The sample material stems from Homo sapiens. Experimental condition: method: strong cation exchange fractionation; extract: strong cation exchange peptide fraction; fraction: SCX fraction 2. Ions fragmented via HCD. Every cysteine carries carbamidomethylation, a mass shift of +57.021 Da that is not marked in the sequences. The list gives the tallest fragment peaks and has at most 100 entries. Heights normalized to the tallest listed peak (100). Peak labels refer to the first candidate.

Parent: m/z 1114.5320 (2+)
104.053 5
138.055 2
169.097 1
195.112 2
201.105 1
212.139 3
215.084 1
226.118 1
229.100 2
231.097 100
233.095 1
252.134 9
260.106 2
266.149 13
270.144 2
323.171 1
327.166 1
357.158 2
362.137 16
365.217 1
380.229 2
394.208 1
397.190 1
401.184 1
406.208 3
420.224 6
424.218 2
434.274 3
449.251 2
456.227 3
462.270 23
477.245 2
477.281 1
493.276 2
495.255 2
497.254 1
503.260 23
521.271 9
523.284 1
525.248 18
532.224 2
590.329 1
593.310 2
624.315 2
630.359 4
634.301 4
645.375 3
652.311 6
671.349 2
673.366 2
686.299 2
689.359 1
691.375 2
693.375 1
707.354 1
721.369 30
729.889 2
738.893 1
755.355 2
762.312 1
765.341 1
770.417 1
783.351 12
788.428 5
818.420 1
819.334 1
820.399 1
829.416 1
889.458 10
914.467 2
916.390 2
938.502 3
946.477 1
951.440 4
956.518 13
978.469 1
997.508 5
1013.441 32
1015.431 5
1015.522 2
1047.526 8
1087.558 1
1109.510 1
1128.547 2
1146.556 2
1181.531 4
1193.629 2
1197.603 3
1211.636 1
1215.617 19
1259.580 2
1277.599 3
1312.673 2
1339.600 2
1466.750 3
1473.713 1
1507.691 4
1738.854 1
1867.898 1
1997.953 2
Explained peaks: 231.097 y2 +PD | 362.137 y3 +M | 762.312 y7 | 819.334 y8 +G | 916.390 y9 +P | 1013.441 y10 +P | 1181.531 y12 +PA | 1339.600 y14 +GT | 1507.691 y16 +PA | 260.106 b3 +GAM | 357.158 b4 +P | 525.248 b6 +PA | 721.369 b8 +PV | 818.420 b9 +P | 889.458 b10 +A | 946.477 b11 +G | 1047.526 b12 +T | 1215.617 b14 +PA | 1312.673 b15 +P | 1466.750 b17 +PG | 1997.953 b22 | 1197.603 b14-H2O | 497.254 a6 | 693.375 a8 | 169.097 int PA | 195.112 int PP | 201.105 int MP-CO | 215.084 int TM-H2O | 226.118 int PAG | 229.100 int MP | 233.095 int TM | 252.134 int PPG | 266.149 int PPA | 270.144 int TPA | 323.171 int APPG | 327.166 int PAGT | 365.217 int PAPV | 397.190 int AMPP | 401.184 int PATM | 420.224 int PAPPG | 424.218 int PAGTP | 462.270 int PPAPV | 495.255 int PAGTPA | 521.271 int PPGPAT | 523.284 int PVPAGT | 532.224 int PATMM | 104.053 imm(M)
Best match: GAMPPAPVPAGTPAPPGPATMMPD [secure, 99%]
PTMs: none; Calculated mass: 2227.0476 Da; Error: +0.8 ppm; Backbone bonds with an ion: 14 of 23; From protein: Non-POU domain-containing octamer-binding protein (NONO, Q15233); Protein positions: 399-422